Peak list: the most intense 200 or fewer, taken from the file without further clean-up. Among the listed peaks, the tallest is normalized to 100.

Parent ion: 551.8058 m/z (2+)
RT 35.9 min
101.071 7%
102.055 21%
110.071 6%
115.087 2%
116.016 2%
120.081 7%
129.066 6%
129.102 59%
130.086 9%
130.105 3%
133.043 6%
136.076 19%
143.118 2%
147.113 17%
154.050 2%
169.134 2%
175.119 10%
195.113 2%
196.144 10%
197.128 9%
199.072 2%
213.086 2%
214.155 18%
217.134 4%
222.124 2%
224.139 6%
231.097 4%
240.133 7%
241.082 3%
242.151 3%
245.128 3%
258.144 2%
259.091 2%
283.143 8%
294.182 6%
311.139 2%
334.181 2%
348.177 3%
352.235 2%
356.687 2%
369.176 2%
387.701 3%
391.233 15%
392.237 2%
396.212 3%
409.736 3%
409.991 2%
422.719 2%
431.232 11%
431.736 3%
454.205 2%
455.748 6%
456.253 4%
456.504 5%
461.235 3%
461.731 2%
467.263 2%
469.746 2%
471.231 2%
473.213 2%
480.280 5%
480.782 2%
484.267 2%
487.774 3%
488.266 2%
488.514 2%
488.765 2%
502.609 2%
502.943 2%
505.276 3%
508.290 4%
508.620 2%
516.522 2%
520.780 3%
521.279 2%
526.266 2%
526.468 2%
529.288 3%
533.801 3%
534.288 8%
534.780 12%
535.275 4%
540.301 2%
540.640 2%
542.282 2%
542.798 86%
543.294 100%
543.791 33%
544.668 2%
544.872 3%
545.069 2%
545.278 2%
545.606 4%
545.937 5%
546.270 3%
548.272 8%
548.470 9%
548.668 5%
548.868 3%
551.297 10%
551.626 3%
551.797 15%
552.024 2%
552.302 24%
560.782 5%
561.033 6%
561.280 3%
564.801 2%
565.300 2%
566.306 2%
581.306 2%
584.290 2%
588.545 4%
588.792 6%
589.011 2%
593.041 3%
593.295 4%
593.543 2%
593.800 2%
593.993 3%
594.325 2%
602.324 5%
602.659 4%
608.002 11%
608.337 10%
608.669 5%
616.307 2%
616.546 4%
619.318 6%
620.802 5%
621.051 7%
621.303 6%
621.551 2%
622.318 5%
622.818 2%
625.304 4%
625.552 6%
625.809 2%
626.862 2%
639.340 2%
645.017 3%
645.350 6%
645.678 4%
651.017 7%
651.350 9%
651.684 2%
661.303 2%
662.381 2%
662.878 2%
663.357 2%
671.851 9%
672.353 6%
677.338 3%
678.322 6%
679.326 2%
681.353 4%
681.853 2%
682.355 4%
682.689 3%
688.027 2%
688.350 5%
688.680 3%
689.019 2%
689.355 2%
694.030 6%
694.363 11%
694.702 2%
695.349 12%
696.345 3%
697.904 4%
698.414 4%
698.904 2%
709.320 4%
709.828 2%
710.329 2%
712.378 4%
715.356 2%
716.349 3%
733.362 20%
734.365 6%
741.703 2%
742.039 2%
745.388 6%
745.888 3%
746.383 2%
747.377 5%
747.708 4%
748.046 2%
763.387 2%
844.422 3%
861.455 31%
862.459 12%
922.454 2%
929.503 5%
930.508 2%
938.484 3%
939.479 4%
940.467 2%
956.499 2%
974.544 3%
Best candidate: QIKNNNPFK (prob. 99%)
Mods: none; Molecular formula: C49H79N15O14; Calculated monoisotopic mass: 1101.5931 Da; Backbone bonds with an ion: 8 of 8; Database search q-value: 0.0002; Precursor neutral mass: 1101.597 Da; Residues whose order the peaks leave open: none
Ions assigned:
ion	m/z
a1	101.071
immonium F	120.081
y1-H2O	129.102
y1-NH3	130.086
y1-H2O isotope	130.105
y1	147.113
a2	214.155
int PF-CO	217.134
b2-H2O	224.139
b2	242.151
int PF	245.128
y2	294.182
b6-NH3²⁺	348.177
b3-H2O	352.235
b6²⁺	356.687
y3	391.233
y3 isotope	392.237
b7-H2O²⁺	396.212
y7-NH3²⁺	422.719
y7²⁺	431.232
y7²⁺ isotope	431.736
b4-NH3	467.263
b8-H2O²⁺	469.746
int KNNN	471.231
int NNPF	473.213
y8²⁺	487.774
y4	505.276
precursor-H2O²⁺	542.798
precursor-NH3²⁺	543.294
precursor-NH3²⁺ isotope	543.791
b5-NH3	581.306
y5	619.318
b6-H2O	694.363
b6-NH3	695.349
b6	712.378
y6	733.362
y6 isotope	734.365
y7-NH3	844.422
y7	861.455
y7 isotope	862.459
b8-H2O	938.484
b8	956.499
y8	974.544

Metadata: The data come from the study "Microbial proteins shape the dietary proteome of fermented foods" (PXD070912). Sample details: material: tempeh; extract: SDS lysate, S-Trap tryptic peptides. Digest: trypsin. For these measurements the instrument was Orbitrap Exploris 480 and fragmentation was done by HCD.